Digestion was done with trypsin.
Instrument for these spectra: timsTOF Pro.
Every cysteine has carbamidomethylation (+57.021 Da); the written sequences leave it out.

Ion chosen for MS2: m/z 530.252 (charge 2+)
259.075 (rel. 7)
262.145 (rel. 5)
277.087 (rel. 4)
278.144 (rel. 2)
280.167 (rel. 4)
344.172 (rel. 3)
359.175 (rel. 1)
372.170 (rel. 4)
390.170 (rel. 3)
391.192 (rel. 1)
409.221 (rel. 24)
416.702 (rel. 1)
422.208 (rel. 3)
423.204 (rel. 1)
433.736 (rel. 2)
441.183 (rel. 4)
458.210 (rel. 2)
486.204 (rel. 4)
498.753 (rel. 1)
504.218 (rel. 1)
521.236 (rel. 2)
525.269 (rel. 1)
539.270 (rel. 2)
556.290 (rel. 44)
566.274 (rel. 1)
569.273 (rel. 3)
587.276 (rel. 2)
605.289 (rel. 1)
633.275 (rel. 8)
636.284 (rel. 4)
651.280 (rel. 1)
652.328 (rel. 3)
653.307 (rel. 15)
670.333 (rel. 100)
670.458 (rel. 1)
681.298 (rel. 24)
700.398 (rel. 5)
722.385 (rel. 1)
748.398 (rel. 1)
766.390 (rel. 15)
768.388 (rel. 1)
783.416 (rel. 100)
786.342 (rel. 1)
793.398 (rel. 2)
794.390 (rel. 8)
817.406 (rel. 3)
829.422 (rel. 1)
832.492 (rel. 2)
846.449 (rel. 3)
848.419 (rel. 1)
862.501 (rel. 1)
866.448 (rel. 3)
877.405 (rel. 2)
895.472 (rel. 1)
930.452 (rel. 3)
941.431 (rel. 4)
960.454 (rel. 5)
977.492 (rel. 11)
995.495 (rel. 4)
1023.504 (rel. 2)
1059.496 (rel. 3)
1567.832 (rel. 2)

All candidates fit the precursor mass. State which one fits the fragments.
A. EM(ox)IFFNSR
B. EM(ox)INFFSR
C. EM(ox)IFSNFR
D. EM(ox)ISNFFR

It is B, EM(ox)INFFSR. b and y ion matches: 5 for A, 9 for B, 5 for C and 5 for D.

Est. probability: 0.99
Annotated peaks: b2-H2O (259.08), b2 (277.09), b3 (390.17), y3 (409.22), b4-H2O (486.20), b4 (504.22), y4 (556.29), b5-H2O (633.28), b5 (651.28), y5-H2O (652.33), y5-NH3 (653.31), y5 (670.33), y6-NH3 (766.39), y6 (783.42), y7 (930.45), p (1059.50)